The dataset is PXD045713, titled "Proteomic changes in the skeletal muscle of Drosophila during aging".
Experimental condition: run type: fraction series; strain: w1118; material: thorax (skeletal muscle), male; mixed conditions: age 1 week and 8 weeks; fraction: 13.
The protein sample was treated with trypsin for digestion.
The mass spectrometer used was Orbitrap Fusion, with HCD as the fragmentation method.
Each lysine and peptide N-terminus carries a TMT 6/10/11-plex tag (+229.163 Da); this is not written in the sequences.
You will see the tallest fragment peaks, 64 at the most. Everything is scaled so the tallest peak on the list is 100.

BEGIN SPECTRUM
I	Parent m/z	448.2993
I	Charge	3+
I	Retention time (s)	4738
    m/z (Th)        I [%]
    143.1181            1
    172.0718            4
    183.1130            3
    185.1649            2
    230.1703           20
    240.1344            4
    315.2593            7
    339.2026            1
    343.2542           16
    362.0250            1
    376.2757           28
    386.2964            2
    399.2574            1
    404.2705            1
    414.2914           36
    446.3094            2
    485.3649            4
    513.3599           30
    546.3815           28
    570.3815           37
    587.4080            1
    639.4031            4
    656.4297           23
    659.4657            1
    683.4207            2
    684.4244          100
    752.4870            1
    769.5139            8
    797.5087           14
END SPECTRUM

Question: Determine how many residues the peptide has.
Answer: It contains 8 residues.

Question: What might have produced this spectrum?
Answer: LNNLILGK
How sure: 90%

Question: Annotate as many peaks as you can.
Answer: [(230.1703, "tag ion"), (315.2593, "a1"), (343.2542, "b1"), (376.2757, "y1"), (546.3815, "y3"), (656.4297, "a4"), (659.4657, "y4"), (684.4244, "b4"), (769.5139, "a5"), (797.5087, "b5")]

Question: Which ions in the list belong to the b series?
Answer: b1, b4 and b5.

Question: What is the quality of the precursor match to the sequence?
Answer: The calculated m/z equals 448.2989; accordingly, the error equals +0.8 ppm.

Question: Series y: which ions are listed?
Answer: y1, y3 and y4.

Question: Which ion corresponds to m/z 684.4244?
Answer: At m/z 684.4244: b4, corresponding to the first 4 residues (LNNL), charge 1+.